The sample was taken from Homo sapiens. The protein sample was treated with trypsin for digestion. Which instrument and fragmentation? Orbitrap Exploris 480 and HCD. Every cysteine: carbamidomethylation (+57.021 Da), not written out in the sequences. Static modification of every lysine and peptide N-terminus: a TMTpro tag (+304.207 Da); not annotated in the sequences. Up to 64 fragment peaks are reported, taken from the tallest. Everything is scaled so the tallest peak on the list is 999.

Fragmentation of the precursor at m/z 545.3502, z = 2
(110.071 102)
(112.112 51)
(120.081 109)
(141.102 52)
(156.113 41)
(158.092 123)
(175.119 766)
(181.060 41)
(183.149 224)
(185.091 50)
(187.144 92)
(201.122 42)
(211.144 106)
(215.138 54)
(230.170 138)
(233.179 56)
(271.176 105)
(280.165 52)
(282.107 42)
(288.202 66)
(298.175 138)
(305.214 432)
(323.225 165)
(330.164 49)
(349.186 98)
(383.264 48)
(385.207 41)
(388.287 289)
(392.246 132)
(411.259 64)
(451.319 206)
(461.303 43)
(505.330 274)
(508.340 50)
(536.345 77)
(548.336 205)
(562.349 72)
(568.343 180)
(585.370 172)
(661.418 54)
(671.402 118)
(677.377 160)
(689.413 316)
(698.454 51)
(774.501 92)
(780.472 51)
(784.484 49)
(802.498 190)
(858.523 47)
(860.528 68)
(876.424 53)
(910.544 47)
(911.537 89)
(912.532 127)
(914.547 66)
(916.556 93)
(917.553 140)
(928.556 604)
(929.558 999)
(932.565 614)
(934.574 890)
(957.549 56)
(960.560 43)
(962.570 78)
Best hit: SLPSLLR - 0.45 or SIPSLIR - 0.45
Leucine and isoleucine cannot be told apart here.
Assignments, assuming the first: {"158.09": "y1-NH3", "175.12": "y1", "271.18": "y2-NH3", "280.17": "int(LPS-H2O)", "288.20": "y2", "298.18": "int(LPS)", "305.21": "intact tag", "392.25": "b1", "411.26": "int(LPSL)", "505.33": "b2", "536.35": "p-H2O(2+)", "568.34": "y5-NH3", "585.37": "y5", "661.42": "a4", "671.40": "b4-H2O", "689.41": "b4", "698.45": "y6", "774.50": "a5", "784.48": "b5-H2O", "802.50": "b5"}